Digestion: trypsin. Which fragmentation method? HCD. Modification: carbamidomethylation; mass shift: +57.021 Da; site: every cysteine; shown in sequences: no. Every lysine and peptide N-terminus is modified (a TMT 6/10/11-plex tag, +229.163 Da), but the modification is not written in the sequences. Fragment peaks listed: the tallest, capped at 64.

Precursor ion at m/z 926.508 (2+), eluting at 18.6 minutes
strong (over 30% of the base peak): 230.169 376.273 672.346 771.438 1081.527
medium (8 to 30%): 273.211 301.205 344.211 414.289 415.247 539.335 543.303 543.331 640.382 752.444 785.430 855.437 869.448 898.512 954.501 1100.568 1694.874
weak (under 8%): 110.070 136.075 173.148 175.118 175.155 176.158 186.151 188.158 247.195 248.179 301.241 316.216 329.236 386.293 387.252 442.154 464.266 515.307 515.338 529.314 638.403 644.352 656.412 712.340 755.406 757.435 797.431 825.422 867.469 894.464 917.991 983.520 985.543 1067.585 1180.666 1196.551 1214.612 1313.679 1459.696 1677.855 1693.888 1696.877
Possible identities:
  NAQEILSDNVYK [secure]
Chemical formula: C76[13C]8H136N18[15N]2O26; Calculated monoisotopic mass: 1851.0144 Da; Explained intensity: 54%; Bond coverage: 11 of 11; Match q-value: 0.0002; Precursor neutral mass: 1851.001 Da; Residues whose order the peaks leave open: none
Matched peaks: y1 (376.273), y2 (539.335), y3 (638.403), y4 (752.444), y5 (867.469), y6 (954.501), y7 (1067.585), y8 (1180.666), b1 (344.211), b2 (415.247), b3 (543.303), b4 (672.346), b5 (785.430), b6 (898.512), b7 (985.543), b8 (1100.568), b9 (1214.612), b10 (1313.679), a1 (316.216), a2 (387.252), a3 (515.307), a4 (644.352), a5 (757.435), prec-17^2 (917.991), immonium Y (136.075), intact tag (230.169)